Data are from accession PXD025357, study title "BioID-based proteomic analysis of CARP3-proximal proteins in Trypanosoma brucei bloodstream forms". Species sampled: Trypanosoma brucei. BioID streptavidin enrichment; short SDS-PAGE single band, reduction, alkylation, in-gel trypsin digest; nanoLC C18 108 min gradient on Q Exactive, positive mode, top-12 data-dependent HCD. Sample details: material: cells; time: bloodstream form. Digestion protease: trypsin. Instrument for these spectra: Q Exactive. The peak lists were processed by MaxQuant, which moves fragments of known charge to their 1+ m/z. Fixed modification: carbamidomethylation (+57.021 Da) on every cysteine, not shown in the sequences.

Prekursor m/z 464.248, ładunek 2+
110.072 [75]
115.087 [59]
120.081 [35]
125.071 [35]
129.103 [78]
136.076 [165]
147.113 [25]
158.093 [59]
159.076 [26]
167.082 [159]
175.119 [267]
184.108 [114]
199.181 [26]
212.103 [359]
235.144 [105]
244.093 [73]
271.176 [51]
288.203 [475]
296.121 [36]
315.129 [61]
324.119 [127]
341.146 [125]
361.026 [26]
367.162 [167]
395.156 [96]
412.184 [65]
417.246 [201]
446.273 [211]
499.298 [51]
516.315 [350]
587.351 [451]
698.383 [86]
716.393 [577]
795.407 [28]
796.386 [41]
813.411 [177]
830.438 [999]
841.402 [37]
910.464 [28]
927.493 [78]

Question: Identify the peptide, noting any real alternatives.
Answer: {"PNEAVEIR": "99%"}

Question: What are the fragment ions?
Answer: 175.12: y(1) | 288.20: y(2) | 417.25: y(3) | 516.32: y(4) | 587.35: y(5) | 716.39: y(6) | 830.44: y(7) | 212.10: b(2) | 341.15: b(3) | 412.18: b(4) | 158.09: y(1)-NH3 | 271.18: y(2)-NH3 | 698.38: y(6)-H2O | 813.41: y(7)-NH3 | 324.12: b(3)-NH3 | 395.16: b(4)-NH3 | 184.11: a(2) | 927.49: precursor | 244.09: NE internal | 315.13: NEA internal

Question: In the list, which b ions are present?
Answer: b2, b3 and b4.

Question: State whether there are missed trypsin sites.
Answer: None.